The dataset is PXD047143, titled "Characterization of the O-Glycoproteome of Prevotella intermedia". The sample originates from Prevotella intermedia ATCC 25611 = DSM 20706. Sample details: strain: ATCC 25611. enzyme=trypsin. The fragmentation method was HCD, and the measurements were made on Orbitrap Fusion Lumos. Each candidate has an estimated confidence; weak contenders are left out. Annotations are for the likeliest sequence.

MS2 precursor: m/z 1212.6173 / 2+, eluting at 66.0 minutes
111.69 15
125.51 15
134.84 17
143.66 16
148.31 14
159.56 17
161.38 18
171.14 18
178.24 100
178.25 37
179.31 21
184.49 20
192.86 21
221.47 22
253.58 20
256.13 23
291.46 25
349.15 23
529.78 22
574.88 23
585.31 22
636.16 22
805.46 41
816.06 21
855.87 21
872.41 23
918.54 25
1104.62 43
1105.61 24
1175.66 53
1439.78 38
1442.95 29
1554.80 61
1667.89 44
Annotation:
- y6, 805.46
- y7, 918.54
- y8, 1104.62
- y9, 1175.66
- y11, 1439.78
- y12, 1554.80
- y13, 1667.89
ID: EPANPTFLDTYAWILFLQER (90%)
Mods: none
Intensity explained: 32%
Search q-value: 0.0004